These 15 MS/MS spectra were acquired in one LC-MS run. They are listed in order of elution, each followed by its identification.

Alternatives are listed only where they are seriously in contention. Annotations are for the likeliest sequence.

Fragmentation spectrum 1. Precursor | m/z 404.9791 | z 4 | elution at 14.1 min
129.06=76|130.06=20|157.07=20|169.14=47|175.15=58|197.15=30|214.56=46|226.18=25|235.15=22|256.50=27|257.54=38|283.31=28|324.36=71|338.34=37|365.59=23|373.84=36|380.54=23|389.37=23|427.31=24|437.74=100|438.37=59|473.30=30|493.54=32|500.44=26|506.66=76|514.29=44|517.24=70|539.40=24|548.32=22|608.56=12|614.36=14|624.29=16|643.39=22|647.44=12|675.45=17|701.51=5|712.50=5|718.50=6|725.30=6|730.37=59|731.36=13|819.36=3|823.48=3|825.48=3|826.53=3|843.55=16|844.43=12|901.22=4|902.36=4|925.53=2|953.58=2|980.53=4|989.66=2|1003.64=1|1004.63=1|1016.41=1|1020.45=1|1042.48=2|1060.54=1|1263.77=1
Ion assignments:
- 129.06: a2
- 157.07: b2
- 175.15: y1
- 214.56: b4^2
- 365.59: y7^2
- 427.31: b4
- 506.66: y14^3
- 514.29: y5
- 539.40: y10^2
- 643.39: y6
- 712.50: y7-H2O
- 730.37: y7
- 731.36: y7 iso1
- 825.48: y8-H2O
- 843.55: y8
- 980.53: y9
Ranked matches: {"VGNRIPHLSEGPKGR": "99%"}

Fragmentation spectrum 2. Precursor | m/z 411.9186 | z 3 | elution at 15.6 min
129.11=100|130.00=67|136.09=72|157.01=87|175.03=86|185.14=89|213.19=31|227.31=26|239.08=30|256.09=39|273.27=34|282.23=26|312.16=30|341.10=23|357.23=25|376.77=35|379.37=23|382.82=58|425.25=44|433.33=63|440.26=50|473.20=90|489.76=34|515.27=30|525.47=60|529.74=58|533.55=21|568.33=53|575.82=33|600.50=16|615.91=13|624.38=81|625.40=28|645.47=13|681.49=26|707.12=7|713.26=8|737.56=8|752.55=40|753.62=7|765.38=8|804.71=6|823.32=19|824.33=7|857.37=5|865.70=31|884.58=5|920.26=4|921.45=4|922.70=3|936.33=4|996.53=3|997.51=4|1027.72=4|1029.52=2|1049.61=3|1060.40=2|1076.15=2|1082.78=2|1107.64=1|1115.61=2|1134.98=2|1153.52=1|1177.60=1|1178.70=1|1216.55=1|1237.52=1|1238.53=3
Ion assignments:
- 129.11: y1-H2O
- 157.01: a2
- 185.14: b2
- 239.08: b3-NH3
- 256.09: b3
- 341.10: y5^2
- 376.77: y6^2
- 433.33: y7^2
- 440.26: y3
- 489.76: y8^2
- 525.47: y9^2
- 568.33: y4
- 681.49: y5
- 752.55: y6
- 753.62: y6 iso1
- 865.70: y7
- 1049.61: y9
Ranked matches: {"SPALLAIQHRK": "99%"}

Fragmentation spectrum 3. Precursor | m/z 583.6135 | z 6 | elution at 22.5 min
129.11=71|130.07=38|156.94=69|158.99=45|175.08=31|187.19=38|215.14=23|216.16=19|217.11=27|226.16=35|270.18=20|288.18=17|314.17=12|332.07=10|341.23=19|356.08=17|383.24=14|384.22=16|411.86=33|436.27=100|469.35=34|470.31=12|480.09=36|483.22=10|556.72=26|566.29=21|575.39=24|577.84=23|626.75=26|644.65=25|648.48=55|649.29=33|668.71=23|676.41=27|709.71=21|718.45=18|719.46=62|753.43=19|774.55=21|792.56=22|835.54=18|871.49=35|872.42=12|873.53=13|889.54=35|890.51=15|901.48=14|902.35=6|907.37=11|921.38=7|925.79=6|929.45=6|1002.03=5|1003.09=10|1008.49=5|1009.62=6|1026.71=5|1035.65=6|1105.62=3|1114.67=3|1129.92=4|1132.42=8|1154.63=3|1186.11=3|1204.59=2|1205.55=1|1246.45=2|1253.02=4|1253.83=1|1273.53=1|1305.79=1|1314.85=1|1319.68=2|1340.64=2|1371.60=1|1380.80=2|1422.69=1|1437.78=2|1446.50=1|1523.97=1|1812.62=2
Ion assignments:
- 129.11: y1-H2O
- 158.99: W immonium
- 217.11: y2-NH3
- 270.18: b2-H2O
- 288.18: b2
- 383.24: b3-H2O
- 436.27: y9^2
- 575.39: y6 or b5
- 668.71: y20^3
- 719.46: y15^2
- 774.55: y8
- 792.56: y23^3
- 835.54: y24^3
- 871.49: y9
- 872.42: y9 iso1
- 889.54: y18^2
- 1002.03: y20^2
- 1008.49: y10
- 1253.02: y24^2
- 1340.64: y14
- 1437.78: y15
Ranked matches: {"WTISSSDESEDEKPKPDKPSASSHPQAGQGVSK": "90%"}

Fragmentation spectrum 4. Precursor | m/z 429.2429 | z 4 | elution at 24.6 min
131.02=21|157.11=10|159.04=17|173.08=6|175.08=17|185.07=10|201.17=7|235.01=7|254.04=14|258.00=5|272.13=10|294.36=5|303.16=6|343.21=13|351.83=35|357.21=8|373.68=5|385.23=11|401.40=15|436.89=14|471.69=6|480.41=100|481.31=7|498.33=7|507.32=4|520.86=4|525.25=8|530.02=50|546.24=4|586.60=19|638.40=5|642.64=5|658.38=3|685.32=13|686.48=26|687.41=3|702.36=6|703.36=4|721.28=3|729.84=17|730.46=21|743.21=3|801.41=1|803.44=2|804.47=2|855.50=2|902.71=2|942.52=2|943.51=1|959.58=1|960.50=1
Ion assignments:
- 131.02: a2
- 157.11: y1-H2O
- 159.04: b2
- 175.08: y1
- 272.13: b6^2
- 303.16: y4^2
- 343.21: b4
- 351.83: y5^2
- 401.40: y6^2
- 436.89: y7^2
- 480.41: y8^2
- 520.86: y9-H2O^2
- 525.25: b6-H2O
- 530.02: y9^2
- 546.24: b12-H2O^2
- 586.60: y10^2
- 638.40: b7-H2O
- 685.32: y5-NH3
- 686.48: y12^2
- 702.36: y5
- 703.36: y5 iso1
- 729.84: y13^2
- 801.41: y6
- 959.58: y8
Ranked matches: {"GTPSSLLVSAVPHHRR": "99%"}

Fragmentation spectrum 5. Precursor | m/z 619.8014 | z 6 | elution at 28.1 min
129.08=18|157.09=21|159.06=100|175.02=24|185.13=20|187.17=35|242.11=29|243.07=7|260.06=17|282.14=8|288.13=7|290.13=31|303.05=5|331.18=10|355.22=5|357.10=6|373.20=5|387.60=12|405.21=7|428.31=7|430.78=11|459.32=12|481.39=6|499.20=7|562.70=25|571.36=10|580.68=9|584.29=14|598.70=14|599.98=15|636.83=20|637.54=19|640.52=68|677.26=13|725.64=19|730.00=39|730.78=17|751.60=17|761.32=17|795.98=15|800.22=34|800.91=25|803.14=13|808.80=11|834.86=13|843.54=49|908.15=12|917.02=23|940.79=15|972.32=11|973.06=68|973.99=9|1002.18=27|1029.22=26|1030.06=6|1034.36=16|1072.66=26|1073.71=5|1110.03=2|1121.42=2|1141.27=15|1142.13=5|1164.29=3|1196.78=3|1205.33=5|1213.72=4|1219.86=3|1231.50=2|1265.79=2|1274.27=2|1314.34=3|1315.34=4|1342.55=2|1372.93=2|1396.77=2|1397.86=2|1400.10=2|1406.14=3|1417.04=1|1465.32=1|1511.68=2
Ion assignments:
- 157.09: y1-H2O
- 159.06: a2
- 175.02: y1
- 187.17: b2
- 260.06: a3
- 288.13: b3
- 290.13: y2
- 357.10: b4-H2O
- 387.60: y7^2
- 405.21: y3
- 428.31: b5-H2O
- 499.20: b6-H2O
- 677.26: y6
- 751.60: y14^2
- 761.32: y21^3
- 843.54: y16^2 or y23-H2O^3
- 908.15: y17^2
- 917.02: y25^3
- 940.79: y26^3
- 972.32: y18^2
- 1002.18: y28^3
- 1029.22: y19^2
- 1034.36: y29^3
- 1072.66: y20^2
- 1141.27: y21^2
- 1164.29: b23^2
- 1205.33: y22^2
- 1315.34: y24-H2O^2
Ranked matches: {"SVTSAAPPSPATTHQHSLEEPSNGIRESAPSGKDDR": "99%"}

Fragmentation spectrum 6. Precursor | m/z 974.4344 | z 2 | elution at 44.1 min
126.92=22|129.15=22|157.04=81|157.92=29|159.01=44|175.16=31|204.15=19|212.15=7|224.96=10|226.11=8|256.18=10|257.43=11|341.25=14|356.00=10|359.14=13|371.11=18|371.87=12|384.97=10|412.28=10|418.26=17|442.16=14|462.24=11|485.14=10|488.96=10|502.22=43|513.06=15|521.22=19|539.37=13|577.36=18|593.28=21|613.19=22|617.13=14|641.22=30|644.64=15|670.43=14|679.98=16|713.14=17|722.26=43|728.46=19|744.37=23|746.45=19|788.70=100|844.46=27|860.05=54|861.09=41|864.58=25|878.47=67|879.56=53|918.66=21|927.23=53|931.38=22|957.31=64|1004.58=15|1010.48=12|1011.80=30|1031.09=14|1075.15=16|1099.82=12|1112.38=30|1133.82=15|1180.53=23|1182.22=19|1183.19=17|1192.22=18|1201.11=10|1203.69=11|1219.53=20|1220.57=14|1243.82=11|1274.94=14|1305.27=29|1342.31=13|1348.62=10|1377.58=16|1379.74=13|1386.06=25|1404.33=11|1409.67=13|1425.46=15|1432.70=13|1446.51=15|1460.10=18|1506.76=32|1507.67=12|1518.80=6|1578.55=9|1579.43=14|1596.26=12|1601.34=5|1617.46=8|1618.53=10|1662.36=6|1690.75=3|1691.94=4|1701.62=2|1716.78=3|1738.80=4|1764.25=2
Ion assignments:
- 157.04: a2
- 175.16: y1
- 371.11: b4
- 442.16: b5
- 502.22: y4
- 744.37: y6
- 1004.58: y8
- 1219.53: y10
- 1220.57: y10 iso1
- 1348.62: y11
- 1432.70: y12-NH3
- 1446.51: b14
- 1506.76: y13
- 1507.67: y13 iso1
Ranked matches: {"SPGEAGTESQMEELPTER": "99%"}

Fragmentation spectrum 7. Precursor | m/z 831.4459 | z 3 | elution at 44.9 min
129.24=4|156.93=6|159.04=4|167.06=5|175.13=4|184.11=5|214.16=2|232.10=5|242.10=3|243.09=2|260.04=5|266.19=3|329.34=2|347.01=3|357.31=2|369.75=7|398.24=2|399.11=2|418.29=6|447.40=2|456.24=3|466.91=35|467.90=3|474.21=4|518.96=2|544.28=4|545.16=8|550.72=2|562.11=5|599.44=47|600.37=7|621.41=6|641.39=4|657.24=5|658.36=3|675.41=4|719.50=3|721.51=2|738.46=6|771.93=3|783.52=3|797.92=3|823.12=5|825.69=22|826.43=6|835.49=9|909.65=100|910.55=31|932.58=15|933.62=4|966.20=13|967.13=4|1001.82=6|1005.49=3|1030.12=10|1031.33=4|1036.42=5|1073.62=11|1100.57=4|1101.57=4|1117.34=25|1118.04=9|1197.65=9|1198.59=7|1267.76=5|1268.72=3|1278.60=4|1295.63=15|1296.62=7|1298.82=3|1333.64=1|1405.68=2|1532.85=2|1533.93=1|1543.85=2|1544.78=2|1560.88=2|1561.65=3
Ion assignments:
- 175.13: y1
- 232.10: a2
- 242.10: b2-H2O
- 260.04: b2
- 347.01: b3
- 369.75: y7^2
- 418.29: y8^2
- 456.24: y4-NH3
- 466.91: y9^2
- 474.21: b5-NH3
- 544.28: y5
- 545.16: b6-NH3
- 562.11: b6
- 599.44: y12^2
- 641.39: y6
- 657.24: b7-H2O
- 675.41: b7
- 738.46: y7
- 771.93: b16-H2O^2
- 825.69: precursor-H2O^3
- 835.49: y8
- 909.65: y18^2
- 932.58: y9
- 933.62: y9 iso1
- 966.20: y19^2 or b20-H2O^2
- 1030.12: y21^2
- 1073.62: y22^2
- 1100.57: y11
- 1101.57: y11 iso1
- 1117.34: y23^2
- 1197.65: y12
- 1198.59: y12 iso1
- 1278.60: b13-NH3
- 1295.63: b13
- 1560.88: b16
Ranked matches: {"QMSSGAIPPNRGVPPAPPPPAAVQR": "99%"}

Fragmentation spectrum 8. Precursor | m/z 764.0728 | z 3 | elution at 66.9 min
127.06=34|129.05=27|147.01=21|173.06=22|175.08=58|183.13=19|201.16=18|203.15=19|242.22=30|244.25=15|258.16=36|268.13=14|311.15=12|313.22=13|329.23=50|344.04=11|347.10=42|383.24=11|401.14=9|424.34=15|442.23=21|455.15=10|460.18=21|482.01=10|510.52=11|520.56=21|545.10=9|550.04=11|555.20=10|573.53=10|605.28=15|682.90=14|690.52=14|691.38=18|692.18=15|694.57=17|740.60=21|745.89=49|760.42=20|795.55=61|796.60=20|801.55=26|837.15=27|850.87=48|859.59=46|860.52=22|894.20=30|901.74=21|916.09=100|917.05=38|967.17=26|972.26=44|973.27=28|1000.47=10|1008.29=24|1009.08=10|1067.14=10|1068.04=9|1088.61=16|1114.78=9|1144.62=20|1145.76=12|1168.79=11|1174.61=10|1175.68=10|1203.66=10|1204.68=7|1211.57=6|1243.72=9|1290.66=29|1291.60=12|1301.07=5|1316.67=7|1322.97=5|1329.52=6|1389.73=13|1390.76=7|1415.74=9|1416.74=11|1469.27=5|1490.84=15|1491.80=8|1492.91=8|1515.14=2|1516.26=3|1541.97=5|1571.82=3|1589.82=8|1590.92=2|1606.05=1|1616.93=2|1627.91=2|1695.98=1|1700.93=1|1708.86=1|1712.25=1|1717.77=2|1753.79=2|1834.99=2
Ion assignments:
- 129.05: y1-H2O
- 147.01: y1 or a2
- 175.08: b2
- 258.16: b3-H2O
- 329.23: b4-H2O
- 347.10: b4
- 442.23: b5-H2O
- 460.18: b5
- 555.20: b6-H2O
- 573.53: y15^3 or b6
- 745.89: y13^2
- 760.42: y6
- 795.55: y14^2
- 859.59: y15^2
- 916.09: y16^2
- 972.26: y17^2
- 1000.47: b10
- 1008.29: y18^2
- 1088.61: y9
- 1203.66: y10
- 1204.68: y10 iso1
- 1290.66: y11
- 1291.60: y11 iso1
- 1389.73: y12
- 1390.76: y12 iso1
- 1415.74: b14
- 1490.84: y13
- 1491.80: y13 iso1
- 1571.82: y14-H2O
- 1589.82: y14
- 1590.92: y14 iso1
- 1627.91: b16-NH3
- 1717.77: y15
Ranked matches: {"SSTAILQVTVSDVNDNRPVFK": "99%"}

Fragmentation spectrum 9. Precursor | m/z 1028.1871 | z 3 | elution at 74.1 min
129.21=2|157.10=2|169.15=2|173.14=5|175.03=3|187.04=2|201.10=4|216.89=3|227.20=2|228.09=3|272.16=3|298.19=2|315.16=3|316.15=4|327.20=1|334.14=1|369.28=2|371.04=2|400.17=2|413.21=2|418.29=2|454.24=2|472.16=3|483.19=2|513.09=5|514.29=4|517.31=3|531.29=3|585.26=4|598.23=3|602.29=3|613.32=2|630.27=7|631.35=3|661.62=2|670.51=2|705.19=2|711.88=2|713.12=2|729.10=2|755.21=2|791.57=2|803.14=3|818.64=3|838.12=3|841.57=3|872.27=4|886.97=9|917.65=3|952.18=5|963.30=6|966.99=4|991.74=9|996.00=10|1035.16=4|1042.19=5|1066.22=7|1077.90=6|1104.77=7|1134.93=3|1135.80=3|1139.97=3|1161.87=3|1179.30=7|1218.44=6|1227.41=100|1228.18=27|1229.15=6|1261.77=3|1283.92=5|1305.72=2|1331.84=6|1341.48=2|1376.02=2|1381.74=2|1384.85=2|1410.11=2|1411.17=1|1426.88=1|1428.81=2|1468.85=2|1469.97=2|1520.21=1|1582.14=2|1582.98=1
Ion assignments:
- 157.10: y1-H2O
- 169.15: b2-H2O
- 175.03: y1
- 187.04: b2
- 272.16: y2
- 298.19: b3-H2O
- 316.15: b3
- 517.31: b5
- 598.23: y5
- 613.32: b6-NH3
- 630.27: b6
- 631.35: b6 iso1
- 791.57: y14^2
- 963.30: y17^2
- 991.74: y18^2
- 996.00: b20-H2O^2
- 1042.19: y19^2
- 1227.41: y23^2
- 1381.74: y12
Ranked matches: {"VSESNLPSDATGPFVLSGYSGYKQVQVPR": "99%"}

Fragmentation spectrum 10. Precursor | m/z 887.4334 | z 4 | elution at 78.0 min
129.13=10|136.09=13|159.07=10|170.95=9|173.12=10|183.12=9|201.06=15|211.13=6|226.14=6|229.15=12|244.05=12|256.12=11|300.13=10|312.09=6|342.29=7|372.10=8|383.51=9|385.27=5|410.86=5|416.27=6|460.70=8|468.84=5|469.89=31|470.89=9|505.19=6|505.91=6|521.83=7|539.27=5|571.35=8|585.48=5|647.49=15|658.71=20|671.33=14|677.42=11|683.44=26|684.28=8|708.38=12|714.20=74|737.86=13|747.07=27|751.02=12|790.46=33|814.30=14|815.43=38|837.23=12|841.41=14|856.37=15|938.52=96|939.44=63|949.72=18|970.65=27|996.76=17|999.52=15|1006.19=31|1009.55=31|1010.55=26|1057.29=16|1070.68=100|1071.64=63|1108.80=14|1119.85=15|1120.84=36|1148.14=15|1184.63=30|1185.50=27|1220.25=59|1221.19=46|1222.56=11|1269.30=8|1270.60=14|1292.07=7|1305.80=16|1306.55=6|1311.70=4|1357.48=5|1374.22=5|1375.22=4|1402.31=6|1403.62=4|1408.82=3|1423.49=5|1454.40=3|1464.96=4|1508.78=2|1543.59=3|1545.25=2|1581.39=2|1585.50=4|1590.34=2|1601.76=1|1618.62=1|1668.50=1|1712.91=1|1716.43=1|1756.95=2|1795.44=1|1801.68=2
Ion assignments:
- 129.13: y1-H2O
- 136.09: Y immonium
- 226.14: y2-H2O
- 244.05: y2
- 342.29: y7^2
- 372.10: y4
- 469.89: y10^2
- 505.19: y11^2
- 647.49: b16^3
- 671.33: b17^3
- 683.44: y7
- 684.28: y7 iso1
- 714.20: b18^3
- 747.07: b19^3
- 790.46: b20^3
- 841.41: y9
- 856.37: b14^2 or y26^3
- 938.52: y10
- 939.44: y10 iso1
- 970.65: b16^2
- 1006.19: b17^2
- 1009.55: y11
- 1070.68: b18^2
- 1108.80: y12 or y23-NH3^2
- 1119.85: b19^2
- 1184.63: b20^2
- 1220.25: b21^2
Ranked matches: {"YYDHRMDTECKGVIDLAEVEAVAPGTPTIGAPK": "90%"}

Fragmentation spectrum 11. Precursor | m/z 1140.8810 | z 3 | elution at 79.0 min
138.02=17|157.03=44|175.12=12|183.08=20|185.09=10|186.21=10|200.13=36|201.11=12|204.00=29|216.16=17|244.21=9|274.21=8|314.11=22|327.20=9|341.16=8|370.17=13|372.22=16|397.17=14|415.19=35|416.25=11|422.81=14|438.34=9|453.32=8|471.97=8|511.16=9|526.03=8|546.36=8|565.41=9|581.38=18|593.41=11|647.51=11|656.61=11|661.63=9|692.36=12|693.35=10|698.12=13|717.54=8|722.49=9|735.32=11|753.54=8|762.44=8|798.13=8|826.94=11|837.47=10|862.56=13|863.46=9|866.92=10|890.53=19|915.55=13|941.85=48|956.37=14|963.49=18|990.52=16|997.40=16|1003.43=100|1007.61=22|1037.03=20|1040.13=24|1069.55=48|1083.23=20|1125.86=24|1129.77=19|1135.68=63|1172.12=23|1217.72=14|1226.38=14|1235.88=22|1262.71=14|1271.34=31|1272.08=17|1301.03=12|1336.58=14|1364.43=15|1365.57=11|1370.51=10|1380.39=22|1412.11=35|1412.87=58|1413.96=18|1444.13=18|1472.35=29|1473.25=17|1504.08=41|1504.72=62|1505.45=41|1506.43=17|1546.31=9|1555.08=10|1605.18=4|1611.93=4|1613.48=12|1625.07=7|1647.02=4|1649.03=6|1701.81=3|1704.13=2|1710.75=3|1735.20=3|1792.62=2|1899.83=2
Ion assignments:
- 157.03: y1-H2O
- 175.12: y1
- 183.08: b2-NH3
- 200.13: b2
- 314.11: b3
- 397.17: b4-H2O
- 415.19: b4
- 416.25: b4 iso1
- 593.41: y5
- 692.36: y6
- 698.12: y12^2
- 735.32: b8-H2O
- 762.44: y13^2
- 862.56: y8
- 941.85: y26^3
- 990.52: y9
- 1135.68: y20^2
- 1336.58: b14-NH3
- 1412.11: y26^2
- 1504.08: y28^2
Ranked matches: {"AQNTPSPGQAQADSSSLEQEKYLQAVVSSM(ox)PR": "90%"}

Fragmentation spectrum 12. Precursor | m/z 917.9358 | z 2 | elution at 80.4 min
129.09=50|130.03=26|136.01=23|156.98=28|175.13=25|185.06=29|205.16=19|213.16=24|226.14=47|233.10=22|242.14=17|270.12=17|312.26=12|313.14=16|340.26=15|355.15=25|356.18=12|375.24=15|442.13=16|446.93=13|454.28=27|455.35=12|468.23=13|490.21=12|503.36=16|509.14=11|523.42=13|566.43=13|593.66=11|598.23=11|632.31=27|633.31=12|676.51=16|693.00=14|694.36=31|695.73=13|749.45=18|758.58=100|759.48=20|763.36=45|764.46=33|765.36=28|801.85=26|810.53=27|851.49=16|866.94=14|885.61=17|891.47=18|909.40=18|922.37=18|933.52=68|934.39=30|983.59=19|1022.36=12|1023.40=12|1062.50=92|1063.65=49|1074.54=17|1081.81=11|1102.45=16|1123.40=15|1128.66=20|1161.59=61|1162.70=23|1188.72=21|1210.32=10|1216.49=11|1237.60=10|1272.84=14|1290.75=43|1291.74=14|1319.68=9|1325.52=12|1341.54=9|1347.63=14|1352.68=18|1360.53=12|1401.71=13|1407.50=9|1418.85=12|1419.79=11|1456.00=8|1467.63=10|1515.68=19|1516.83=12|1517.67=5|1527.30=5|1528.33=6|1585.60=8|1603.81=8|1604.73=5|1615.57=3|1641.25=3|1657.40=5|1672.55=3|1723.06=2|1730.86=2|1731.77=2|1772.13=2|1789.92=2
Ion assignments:
- 175.13: y1
- 205.16: a2
- 233.10: b2
- 375.24: y3
- 503.36: y4
- 632.31: y5
- 633.31: y5 iso1
- 758.58: y13^2
- 763.36: y6
- 801.85: y14^2
- 933.52: y8
- 934.39: y8 iso1
- 1062.50: y9
- 1063.65: y9 iso1
- 1161.59: y10
- 1162.70: y10 iso1
- 1290.75: y11
- 1291.74: y11 iso1
- 1401.71: y12-NH3
- 1515.68: y13
- 1516.83: y13 iso1
Ranked matches: {"TMSPQEVEGLMEQTVR": "99%"}

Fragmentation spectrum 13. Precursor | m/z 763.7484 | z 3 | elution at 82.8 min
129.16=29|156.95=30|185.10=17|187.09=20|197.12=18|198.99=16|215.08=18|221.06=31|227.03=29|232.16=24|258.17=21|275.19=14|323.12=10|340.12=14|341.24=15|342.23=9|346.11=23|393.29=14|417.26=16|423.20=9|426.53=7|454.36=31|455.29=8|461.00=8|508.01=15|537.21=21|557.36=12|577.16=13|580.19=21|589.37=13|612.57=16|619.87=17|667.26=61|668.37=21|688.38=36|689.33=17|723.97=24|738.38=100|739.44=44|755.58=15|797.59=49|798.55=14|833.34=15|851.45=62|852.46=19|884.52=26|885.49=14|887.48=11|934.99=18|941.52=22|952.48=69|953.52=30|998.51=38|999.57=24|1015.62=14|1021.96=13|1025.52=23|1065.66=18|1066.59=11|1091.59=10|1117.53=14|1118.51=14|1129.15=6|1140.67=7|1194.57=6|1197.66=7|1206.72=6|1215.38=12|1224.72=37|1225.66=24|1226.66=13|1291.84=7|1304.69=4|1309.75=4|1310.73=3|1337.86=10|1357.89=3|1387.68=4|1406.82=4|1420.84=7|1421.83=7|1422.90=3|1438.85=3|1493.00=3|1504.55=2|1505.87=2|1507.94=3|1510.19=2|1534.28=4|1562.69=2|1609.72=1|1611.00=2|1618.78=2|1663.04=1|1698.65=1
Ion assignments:
- 258.17: y2-NH3
- 275.19: y2
- 341.24: b3
- 346.11: y3
- 393.29: b7^2
- 417.26: y4
- 454.36: b4
- 455.29: b4 iso1
- 557.36: b5
- 580.19: y5
- 667.26: y6
- 668.37: y6 iso1
- 688.38: b6
- 689.33: b6 iso1
- 738.38: y7
- 739.44: y7 iso1
- 851.45: y8
- 852.46: y8 iso1
- 884.52: b8
- 885.49: b8 iso1
- 941.52: b9
- 952.48: y9
- 953.52: y9 iso1
- 998.51: b10
- 999.57: b10 iso1
- 1065.66: y10
- 1066.59: y10 iso1
- 1194.57: y11
- 1206.72: b12-H2O
- 1224.72: b12
- 1225.66: b12 iso1
- 1291.84: y12
- 1309.75: a13
- 1337.86: b13
- 1387.68: y14-H2O
- 1420.84: b14-H2O
- 1421.83: b14-NH3
- 1422.90: b14-NH3 iso1
- 1438.85: b14
Ranked matches: {"KVLICMPVGGPELTLASYAAQK": "99%"}

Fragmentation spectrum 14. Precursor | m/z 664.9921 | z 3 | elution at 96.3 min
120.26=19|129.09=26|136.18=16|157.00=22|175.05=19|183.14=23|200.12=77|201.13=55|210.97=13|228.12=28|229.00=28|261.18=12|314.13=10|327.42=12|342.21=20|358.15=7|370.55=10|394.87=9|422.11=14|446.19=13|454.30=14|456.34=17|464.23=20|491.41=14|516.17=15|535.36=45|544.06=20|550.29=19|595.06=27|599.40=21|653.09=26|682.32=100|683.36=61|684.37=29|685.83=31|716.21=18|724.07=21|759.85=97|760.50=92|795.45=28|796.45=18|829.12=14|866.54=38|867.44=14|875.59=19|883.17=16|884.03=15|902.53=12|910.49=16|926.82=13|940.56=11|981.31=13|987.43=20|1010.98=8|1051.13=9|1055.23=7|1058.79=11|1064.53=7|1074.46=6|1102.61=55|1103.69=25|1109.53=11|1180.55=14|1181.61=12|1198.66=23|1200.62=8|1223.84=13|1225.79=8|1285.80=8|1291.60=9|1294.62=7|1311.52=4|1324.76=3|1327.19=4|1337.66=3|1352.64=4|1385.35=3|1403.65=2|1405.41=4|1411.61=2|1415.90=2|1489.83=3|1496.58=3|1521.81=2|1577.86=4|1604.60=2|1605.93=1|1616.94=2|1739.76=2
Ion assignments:
- 120.26: F immonium
- 175.05: y1
- 228.12: y2-H2O
- 446.19: y4-H2O
- 464.23: y4
- 491.41: b9-H2O^2
- 535.36: y5
- 682.32: y6
- 759.85: y14^2
- 795.45: y7
- 796.45: y7 iso1
- 866.54: y8
- 867.44: y8 iso1
- 883.17: y16^2
- 1109.53: b10-H2O
- 1180.55: b11-H2O
- 1181.61: b11-H2O iso1
- 1198.66: b11
- 1294.62: b12-NH3
- 1311.52: b12
- 1403.65: y13-H2O
- 1616.94: b15
Ranked matches: {"EVMDPREAAQAIFASMAR": "99%"}

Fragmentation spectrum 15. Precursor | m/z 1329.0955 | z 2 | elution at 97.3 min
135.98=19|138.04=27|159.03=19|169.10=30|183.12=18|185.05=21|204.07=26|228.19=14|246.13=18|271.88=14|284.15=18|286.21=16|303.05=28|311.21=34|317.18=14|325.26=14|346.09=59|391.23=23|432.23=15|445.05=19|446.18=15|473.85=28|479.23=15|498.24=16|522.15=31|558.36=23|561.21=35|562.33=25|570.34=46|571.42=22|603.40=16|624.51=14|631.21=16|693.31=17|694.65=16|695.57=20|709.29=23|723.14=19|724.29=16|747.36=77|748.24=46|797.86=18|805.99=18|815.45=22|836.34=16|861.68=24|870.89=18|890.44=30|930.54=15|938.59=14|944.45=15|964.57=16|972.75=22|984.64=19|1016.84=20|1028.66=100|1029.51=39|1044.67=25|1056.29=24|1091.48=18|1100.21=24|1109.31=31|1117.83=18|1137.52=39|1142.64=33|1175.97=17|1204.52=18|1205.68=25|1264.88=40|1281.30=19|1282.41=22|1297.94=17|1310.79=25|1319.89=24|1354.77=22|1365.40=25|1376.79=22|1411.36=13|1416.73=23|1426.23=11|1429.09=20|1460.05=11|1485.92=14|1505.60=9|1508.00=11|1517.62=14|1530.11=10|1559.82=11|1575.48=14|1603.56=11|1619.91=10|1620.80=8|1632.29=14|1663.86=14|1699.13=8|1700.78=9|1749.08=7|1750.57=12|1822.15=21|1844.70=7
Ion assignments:
- 159.03: W immonium
- 286.21: y2-NH3
- 303.05: y2
- 346.09: b3
- 432.23: y3
- 445.05: b4
- 558.36: b5-H2O
- 561.21: y4
- 723.14: b6
- 747.36: y5
- 748.24: y5 iso1
- 836.34: b7
- 1028.66: y8
- 1029.51: y8 iso1
- 1142.64: y9
- 1376.79: y11
- 1505.60: y12
- 1619.91: y13
- 1620.80: y13 iso1
Ranked matches: {"TEDVMFISDNESFNPALWEEQR": "99%"}

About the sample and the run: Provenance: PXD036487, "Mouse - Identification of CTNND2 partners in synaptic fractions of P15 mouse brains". The sample comes from Mus musculus. Sample conditions: strain: Swiss; material: brain synaptic membrane fraction; time: postnatal day 15. Proteins were cut into peptides with trypsin. Note that the data were acquired on Orbitrap Fusion with HCD fragmentation. Fragment masses are of low resolution, good to about 0.5 m/z.